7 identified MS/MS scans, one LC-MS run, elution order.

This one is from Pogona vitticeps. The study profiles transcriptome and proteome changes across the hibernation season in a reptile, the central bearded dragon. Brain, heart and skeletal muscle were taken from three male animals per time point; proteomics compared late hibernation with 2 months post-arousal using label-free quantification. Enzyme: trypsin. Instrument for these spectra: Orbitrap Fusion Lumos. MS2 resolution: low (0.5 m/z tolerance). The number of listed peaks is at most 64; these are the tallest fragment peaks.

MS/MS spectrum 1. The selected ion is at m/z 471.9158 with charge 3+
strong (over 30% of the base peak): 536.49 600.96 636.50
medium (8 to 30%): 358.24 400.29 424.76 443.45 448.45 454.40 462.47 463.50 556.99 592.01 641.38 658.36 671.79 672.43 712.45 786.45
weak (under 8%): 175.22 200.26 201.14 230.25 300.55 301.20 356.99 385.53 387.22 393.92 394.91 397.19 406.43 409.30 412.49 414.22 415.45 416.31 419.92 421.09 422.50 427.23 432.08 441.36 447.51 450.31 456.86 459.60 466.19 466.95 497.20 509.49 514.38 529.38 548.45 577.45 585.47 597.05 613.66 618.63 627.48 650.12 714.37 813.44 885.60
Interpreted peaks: 175.22 is y1 +R; 658.36 is y5; 786.45 is y6 +K; 393.92 is y6^2+; 536.49 is y9^2+ +GEV; 358.24 is y9^3+; 600.96 is y10^2+ +E; 636.50 is y11^2+ +A; 424.76 is y11^3+; 671.79 is y12^2+ +A; 448.45 is y12^3+; 641.38 is y5-17; 592.01 is y10-18^2+; 400.29 is y3 or b5; 443.45 is b9^2+ or y7^2+
Ranked matches:
1. AAAEGEVKEEPKR - very strong, 99%
Elemental formula: C59H100N18O22 | Calculated mass: 1412.7260 Da | Residues the ladder does not order: G5-V7, E9-K12

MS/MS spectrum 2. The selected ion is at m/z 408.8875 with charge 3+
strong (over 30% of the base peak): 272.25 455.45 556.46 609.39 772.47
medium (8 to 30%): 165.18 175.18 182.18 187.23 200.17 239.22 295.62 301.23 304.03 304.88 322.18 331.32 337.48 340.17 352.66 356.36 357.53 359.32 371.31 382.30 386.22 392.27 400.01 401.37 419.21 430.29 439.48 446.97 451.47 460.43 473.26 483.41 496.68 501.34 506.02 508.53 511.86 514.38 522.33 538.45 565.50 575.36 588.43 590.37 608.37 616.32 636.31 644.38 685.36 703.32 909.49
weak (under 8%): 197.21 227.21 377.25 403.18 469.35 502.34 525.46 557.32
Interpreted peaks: 175.18 is y1 +R; 272.25 is y2 +P; 522.33 is y4 +IH; 609.39 is y5 +S; 772.47 is y6 +Y; 909.49 is y7 +H; 455.45 is y7^2+; 506.02 is y8^2+ +T; 556.46 is y9^2+ +T; 227.21 is b4^2+; 616.32 is b5 +Y; 703.32 is b6 +S; 392.27 is y3-17; 197.21 is b2-18; 685.36 is b6-18; 187.23 is a2; 403.18 is prec-18^3+
Ranked matches:
1. ITTHYSIHPR - very strong, 99%
Elemental formula: C55H85N17O15 | Calculated mass: 1223.6411 Da | Residues the ladder does not order: I7-H8

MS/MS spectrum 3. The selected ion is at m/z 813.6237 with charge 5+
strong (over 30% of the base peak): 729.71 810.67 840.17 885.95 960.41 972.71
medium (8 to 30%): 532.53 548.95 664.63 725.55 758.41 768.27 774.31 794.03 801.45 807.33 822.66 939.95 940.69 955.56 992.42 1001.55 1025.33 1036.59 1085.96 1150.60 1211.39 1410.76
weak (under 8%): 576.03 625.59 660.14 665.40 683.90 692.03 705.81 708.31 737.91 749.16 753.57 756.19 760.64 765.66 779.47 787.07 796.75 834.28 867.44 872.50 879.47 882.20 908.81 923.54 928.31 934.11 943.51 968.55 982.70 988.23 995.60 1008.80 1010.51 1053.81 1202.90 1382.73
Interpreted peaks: 725.55 is y6; 532.53 is y9^2+ +LKP; 625.59 is y11^2+ +GE; 1025.33 is y19^2+; 768.27 is y21^3+ +PR; 885.95 is y24^3+ +HSK; 1085.96 is y29^3+; 1036.59 is b9; 1150.60 is b10 +N; 576.03 is b10^2+; 1410.76 is b12 +PY; 882.20 is b15^2+ +HSK; 1211.39 is b21^2+; 1001.55 is b27^3+; 774.31 is y14^2+ or b13^2+; 822.66 is y7 or y15^2+; 840.17 is y23^3+ or b22^3+
Ranked matches:
1. VQTDRPIPENPYHSKPRPPPNPPAEGELKPSRYGSR - strong, 90%
Elemental formula: C179H279N55O54 | Calculated mass: 4063.0776 Da | Residues the ladder does not order: V1-I7, P8-E9, P11-Y12, H13-K15, P16-R17, P18-N21, P22-E25, G26-E27, L28-P30, S31-R36

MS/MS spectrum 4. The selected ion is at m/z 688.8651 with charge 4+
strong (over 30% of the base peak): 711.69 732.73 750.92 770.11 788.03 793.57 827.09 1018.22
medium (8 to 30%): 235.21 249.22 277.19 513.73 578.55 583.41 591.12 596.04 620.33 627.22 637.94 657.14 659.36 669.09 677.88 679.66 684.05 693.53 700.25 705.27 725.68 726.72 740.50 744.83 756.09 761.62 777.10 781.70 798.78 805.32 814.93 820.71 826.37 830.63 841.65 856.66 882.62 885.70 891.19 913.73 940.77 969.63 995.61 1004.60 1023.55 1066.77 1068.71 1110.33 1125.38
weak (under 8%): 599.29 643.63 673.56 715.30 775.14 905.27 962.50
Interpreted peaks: 583.41 is y5; 793.57 is y7 +PL; 726.72 is y13^2+; 693.53 is y19^3+; 1125.38 is y21^2+ +NG; 277.19 is b2 +YL; 750.92 is b14^2+; 770.11 is b21^3+; 249.22 is a2; 627.22 is y17^3+ or y11^2+; 826.37 is y23^3+ or y15^2+
Ranked matches:
1. YLVQNGAQVEAKAKDDQTPLHISAR - strong, 90%
Elemental formula: C119H194N36O39 | Calculated mass: 2751.4304 Da | Residues the ladder does not order: Y1-L2, V3-Q4, N5-G6, A7-K12, A13-K14, D15-T18, P19-L20, I22-R25

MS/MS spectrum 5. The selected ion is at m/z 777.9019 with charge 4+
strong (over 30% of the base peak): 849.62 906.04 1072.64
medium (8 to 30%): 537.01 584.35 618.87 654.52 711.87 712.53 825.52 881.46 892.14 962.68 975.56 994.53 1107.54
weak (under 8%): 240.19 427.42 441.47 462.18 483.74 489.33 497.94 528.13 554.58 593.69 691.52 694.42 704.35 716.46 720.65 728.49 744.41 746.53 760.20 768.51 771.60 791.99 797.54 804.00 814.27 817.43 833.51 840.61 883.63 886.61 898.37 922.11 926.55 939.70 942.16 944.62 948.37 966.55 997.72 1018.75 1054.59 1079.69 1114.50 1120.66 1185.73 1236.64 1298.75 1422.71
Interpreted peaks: 489.33 is y4; 746.53 is y6 +EK; 833.51 is y7 +S; 975.56 is y9 +AA; 1072.64 is y10 +P; 537.01 is y10^2+; 1185.73 is y11 +I; 1298.75 is y12 +L; 584.35 is b5; 744.41 is b6 +C(cam); 881.46 is b7 +H; 994.53 is b8 +I; 497.94 is b8^2+; 1107.54 is b9 +L; 1236.64 is b10 +E; 618.87 is b10^2+; 654.52 is b11^2+ +A; 1422.71 is b12 +D; 711.87 is b12^2+; 791.99 is b13^2+ +C(cam); 849.62 is b14^2+ +D; 906.04 is b15^2+ +I; 962.68 is b16^2+ +L; 728.49 is y6-18; 886.61 is y8-18; 1054.59 is y10-18; 825.52 is b22-18^3+; 966.55 is a8
Ranked matches:
1. AQRLDC(cam)HILEADC(cam)DILIPAASEKQLTK - very strong, 99%
Elemental formula: C132H222N38O44S2 | Calculated mass: 3107.5744 Da | Residues the ladder does not order: A1-D5, E22-K23, Q24-K27

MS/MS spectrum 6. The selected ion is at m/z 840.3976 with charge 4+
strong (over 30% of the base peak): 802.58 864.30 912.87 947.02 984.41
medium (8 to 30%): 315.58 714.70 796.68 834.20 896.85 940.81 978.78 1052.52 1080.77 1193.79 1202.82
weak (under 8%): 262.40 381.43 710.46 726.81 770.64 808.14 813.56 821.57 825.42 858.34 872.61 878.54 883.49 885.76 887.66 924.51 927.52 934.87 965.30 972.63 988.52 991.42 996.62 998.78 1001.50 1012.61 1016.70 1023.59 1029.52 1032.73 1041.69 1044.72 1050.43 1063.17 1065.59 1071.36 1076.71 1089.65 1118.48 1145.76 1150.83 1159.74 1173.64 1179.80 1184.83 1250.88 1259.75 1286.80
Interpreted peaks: 315.58 is y5^2+; 1032.73 is y19^2+; 1089.65 is y20^2+ +N; 1202.82 is y22^2+ +PE; 1259.75 is y23^2+ +N; 912.87 is y25^3+ +FA; 984.41 is y27^3+ +IT; 1052.52 is b10; 825.42 is y7-18; 1080.77 is y20-18^2+; 1193.79 is y22-18^2+; 834.20 is y23-18^3+; 940.81 is y26-18^3+ or y26-17^3+
Ranked matches:
1. GFGFITFANPENASDAMRAMNGESVDGRQIR - strong, 90%
Elemental formula: C142H220N44O47S2 | Calculated mass: 3357.5619 Da | Residues the ladder does not order: G1-F4, I5-T6, F7-A8, A13-D26, G27-R31

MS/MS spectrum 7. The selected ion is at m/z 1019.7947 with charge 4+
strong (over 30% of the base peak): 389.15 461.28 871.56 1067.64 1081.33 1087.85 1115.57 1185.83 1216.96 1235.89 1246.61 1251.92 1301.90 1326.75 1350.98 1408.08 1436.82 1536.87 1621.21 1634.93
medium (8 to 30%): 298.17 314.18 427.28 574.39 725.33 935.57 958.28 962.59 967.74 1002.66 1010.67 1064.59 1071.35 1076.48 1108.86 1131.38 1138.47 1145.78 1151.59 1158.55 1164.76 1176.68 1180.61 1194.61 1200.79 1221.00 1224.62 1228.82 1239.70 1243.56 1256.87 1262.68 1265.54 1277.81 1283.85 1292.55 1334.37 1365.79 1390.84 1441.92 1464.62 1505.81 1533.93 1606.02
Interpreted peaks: 461.28 is y3 +WQK; 574.39 is y4 +I; 871.56 is y7 +PTV; 1067.64 is y9 +PV; 1239.70 is y11 +GD; 1326.75 is y12 +S; 1536.87 is y14 +PI; 1010.67 is y18^2+; 1216.96 is y22^2+; 1301.90 is y24^2+ +VA; 1408.08 is y26^2+ +IV; 1464.62 is y27^2+ +I; 1621.21 is y30^2+ +PDT; 1081.33 is y30^3+; 389.15 is b3 +LDC(cam); 1221.00 is b22^2+; 1164.76 is y10-18; 1131.38 is y20^2+ or b10-18
Ranked matches:
1. LDC(cam)MSQTPDTIIVVAGNKLRLDVPISGDPVPTVIWQK - very strong, 99%
Elemental formula: C181H299N47O55S2 | Calculated mass: 4075.1486 Da | Residues the ladder does not order: L1-C3, M4-T7, P8-T10, I12-V13, V14-A15, G16-L19, R20-D22, P24-I25, G27-D28, P29-V30, P31-V33, W35-K37